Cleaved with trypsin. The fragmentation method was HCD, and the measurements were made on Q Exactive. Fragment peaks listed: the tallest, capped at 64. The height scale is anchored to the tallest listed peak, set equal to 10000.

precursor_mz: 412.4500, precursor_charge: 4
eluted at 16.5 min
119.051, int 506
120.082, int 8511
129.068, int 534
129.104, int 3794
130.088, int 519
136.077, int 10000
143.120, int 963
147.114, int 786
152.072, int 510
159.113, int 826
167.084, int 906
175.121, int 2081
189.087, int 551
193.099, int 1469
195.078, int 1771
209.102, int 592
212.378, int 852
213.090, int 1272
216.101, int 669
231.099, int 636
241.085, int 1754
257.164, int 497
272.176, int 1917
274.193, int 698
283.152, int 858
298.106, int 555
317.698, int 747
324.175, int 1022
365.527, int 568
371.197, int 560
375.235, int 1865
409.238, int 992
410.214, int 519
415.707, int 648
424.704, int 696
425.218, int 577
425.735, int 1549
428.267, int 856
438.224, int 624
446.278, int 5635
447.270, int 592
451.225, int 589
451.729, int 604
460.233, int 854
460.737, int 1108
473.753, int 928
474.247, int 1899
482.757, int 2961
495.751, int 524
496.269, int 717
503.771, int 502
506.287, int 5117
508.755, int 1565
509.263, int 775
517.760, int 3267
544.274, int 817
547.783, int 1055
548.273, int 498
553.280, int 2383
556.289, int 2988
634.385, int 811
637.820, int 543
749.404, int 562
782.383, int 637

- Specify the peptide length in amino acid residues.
  Length: 14 residues.

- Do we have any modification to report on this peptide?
  No modification to report.

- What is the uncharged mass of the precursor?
  From (m/z − 1.00728) × 4 we get 1645.771 Da.

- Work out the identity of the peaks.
  175.12	y1
272.18	y2
409.24	y3
506.29	y4
634.39	y5
317.70	y5++
749.40	y6
425.74	y7++
482.76	y8++
556.29	y9++
371.20	y9+++
637.82	y10++
473.75	y8-H2O++
474.25	y8-NH3++
547.78	y9-NH3++
241.09	b2-H2O
298.11	b3-H2O
231.10	a2
216.10	internal NT
120.08	imm(F)
136.08	imm(Y)

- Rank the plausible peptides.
  EEGGYFNTDKPHPR - high, 99%

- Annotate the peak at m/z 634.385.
  That's y5 at m/z 634.385, in other words the last 5 residues (KPHPR), charge 1+.

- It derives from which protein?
  Fatty acid CoA ligase Acsl3 (ACSL3, O95573), residues 512 to 525.

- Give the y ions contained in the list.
  y1, y2, y3, y4, y5, y6, y7, y8, y9 and y10.